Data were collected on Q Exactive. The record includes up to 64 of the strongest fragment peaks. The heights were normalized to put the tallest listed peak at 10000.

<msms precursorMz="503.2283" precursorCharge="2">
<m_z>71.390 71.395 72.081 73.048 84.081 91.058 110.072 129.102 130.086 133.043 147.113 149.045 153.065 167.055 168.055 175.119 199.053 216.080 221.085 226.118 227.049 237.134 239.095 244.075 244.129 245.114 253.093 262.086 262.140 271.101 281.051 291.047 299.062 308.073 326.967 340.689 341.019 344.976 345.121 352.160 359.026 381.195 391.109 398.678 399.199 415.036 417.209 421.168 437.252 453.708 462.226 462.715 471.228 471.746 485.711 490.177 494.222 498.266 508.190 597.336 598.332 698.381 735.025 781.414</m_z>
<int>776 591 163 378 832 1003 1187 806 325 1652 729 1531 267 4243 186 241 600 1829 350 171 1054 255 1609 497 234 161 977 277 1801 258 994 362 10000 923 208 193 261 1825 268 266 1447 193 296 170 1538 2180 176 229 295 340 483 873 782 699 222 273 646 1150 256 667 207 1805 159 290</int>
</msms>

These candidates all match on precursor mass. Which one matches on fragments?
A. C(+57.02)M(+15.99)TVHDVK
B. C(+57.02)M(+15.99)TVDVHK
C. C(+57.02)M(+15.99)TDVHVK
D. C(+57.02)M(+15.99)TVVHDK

Choice D (C(+57.02)M(+15.99)TVVHDK). The b and y ions that match come to 6 for A, 6 for B, 4 for C and 8 for D.

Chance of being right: 99%
What each peak is: 147.11 = y1, 262.14 = y2, 399.20 = y3, 498.27 = y4, 597.34 = y5, 698.38 = y6, 308.07 = b2, 508.19 = b4, 129.10 = y1-H2O, 130.09 = y1-NH3, 244.13 = y2-H2O, 245.11 = y2-NH3, 340.69 = y6-H2O 2+, 781.41 = y7-CH4SO, 244.08 = b2-CH4SO, 345.12 = b3-CH4SO, 391.11 = b3-H2O, 490.18 = b4-H2O, 421.17 = b7-H2O 2+, 133.04 = a1, 471.23 = precursor-CH4SO 2+, 494.22 = precursor-H2O 2+, 352.16 = VHD internal, 437.25 = TVVH internal, 72.08 = imm V, 84.08 = imm K-NH3, 110.07 = imm H, 598.33 = y5 13C